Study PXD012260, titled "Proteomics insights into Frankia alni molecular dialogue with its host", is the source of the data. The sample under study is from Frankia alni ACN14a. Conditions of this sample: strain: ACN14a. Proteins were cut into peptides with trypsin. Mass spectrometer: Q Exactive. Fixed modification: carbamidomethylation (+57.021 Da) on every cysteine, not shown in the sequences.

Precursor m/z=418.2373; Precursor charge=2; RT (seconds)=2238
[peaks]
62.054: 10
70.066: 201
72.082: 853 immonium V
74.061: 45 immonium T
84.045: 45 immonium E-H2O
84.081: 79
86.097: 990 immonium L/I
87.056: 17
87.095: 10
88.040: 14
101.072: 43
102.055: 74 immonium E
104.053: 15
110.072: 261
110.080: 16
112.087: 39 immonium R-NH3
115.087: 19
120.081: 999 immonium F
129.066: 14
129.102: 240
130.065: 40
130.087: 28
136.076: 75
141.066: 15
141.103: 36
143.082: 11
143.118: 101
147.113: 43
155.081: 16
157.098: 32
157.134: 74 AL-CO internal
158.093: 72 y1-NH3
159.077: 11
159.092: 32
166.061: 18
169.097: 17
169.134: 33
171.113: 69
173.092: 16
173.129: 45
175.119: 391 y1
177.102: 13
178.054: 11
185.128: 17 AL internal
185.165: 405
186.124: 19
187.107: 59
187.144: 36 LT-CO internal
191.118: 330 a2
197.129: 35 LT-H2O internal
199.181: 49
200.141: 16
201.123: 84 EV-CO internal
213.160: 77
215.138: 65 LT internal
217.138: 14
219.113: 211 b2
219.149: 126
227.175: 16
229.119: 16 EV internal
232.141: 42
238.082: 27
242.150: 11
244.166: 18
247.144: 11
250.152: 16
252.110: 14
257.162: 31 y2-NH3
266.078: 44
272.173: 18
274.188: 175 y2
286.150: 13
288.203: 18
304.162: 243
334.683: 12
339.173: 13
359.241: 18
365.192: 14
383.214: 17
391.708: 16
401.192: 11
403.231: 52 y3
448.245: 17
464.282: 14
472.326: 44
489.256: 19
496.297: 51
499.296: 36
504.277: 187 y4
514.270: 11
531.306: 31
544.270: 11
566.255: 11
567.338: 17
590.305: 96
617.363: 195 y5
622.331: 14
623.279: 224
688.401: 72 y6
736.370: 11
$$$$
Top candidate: FALTEVR - very strong
Modifications: none
Precursor error: +0.1 ppm
Intensity explained: 59%
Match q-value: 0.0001
From protein: enoyl-CoA hydratase (FRAAL4765, Q0RGI1)